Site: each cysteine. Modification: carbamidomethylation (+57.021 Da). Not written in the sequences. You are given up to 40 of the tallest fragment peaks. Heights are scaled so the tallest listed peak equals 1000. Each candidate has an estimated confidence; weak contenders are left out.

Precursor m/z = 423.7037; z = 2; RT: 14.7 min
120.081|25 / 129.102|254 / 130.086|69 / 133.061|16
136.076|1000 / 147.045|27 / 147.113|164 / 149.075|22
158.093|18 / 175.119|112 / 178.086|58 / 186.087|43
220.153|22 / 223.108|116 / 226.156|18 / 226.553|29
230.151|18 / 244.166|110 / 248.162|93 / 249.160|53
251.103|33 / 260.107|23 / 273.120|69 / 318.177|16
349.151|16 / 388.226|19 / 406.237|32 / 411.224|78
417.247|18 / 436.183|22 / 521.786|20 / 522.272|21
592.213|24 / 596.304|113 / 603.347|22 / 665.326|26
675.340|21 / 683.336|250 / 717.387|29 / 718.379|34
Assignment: YSGQYTK
Certainty: secure, 99%
Precursor mass error: +1.1 ppm
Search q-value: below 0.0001
From protein: Probable butyrate kinase (buk, H9UAE2)
Protein's organism: Fervidobacterium pennivorans
Precursor neutral mass: 845.393 Da
Stretches of unproven order: G3-Q4
Assignments: 147.11 -> y1 | 248.16 -> y2 | 411.22 -> y3 | 596.30 -> y5 | 683.34 -> y6 | 251.10 -> b2 | 436.18 -> b4 | 129.10 -> y1-H2O | 130.09 -> y1-NH3 | 230.15 -> y2-H2O | 665.33 -> y6-H2O | 223.11 -> a2 | 158.09 -> int(GQ-CO) | 186.09 -> int(GQ) | 273.12 -> int(SGQ) | 349.15 -> int(GQY) | 136.08 -> Imm-Y

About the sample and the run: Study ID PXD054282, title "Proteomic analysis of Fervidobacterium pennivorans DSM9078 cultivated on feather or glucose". The sample was prepared from Fervidobacterium pennivorans DSM 9078. Sample details: strain: DSM 9078; genome: CP003260. The enzyme used for digestion was trypsin. MS used: Orbitrap Exploris 480.